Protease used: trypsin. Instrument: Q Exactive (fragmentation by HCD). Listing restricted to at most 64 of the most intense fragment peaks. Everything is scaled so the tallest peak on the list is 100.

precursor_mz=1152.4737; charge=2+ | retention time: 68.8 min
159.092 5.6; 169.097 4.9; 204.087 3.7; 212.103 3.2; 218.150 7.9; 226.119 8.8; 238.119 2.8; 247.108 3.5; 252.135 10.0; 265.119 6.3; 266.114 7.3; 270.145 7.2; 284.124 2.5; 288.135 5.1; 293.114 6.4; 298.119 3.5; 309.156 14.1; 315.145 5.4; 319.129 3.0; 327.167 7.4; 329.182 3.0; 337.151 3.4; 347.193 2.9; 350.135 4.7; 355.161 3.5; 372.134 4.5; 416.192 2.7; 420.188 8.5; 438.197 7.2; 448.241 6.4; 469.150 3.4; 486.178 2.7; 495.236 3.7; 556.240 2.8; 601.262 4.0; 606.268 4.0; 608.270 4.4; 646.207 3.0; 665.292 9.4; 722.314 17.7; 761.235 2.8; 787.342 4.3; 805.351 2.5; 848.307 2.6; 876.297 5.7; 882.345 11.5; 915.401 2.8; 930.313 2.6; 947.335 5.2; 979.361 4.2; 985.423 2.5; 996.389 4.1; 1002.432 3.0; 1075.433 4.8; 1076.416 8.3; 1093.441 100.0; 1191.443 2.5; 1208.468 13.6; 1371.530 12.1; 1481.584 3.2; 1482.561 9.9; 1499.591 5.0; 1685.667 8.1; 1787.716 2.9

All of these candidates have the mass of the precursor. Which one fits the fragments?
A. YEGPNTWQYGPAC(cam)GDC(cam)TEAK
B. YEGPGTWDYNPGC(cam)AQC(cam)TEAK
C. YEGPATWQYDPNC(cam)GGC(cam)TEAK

YEGPATWQYDPNC(cam)GGC(cam)TEAK, listed as C.

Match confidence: confident, 99%
Fragment matches:
- imm. W, 159.092
- internal PA, 169.097
- internal PN, 212.103
- y2, 218.150
- internal GPA, 226.119
- internal PAT-18, 252.135
- a2, 265.119
- internal EGP-18, 266.114
- internal PAT, 270.145
- internal EGP, 284.124
- internal TW, 288.135
- b2, 293.114
- internal WQ, 315.145
- internal GPAT, 327.167
- y3-18, 329.182
- y3, 347.193
- b3, 350.135
- internal EGPA, 355.161
- internal PNC(cam), 372.134
- internal TWQ, 416.192
- y4, 448.241
- internal PNC(cam)GG, 486.178
- b6-18, 601.262
- y5, 608.270
- internal PNC(cam)GGC(cam), 646.207
- y6, 665.292
- y7, 722.314
- b7-18, 787.342
- b7, 805.351
- y8, 882.345
- b8-18, 915.401
- y9-17, 979.361
- y9, 996.389
- y10-18, 1075.433
- y10-17, 1076.416
- y10, 1093.441
- y11-17, 1191.443
- y11, 1208.468
- y12, 1371.530
- y13-18, 1481.584
- y13-17, 1482.561
- y13, 1499.591
- y14, 1685.667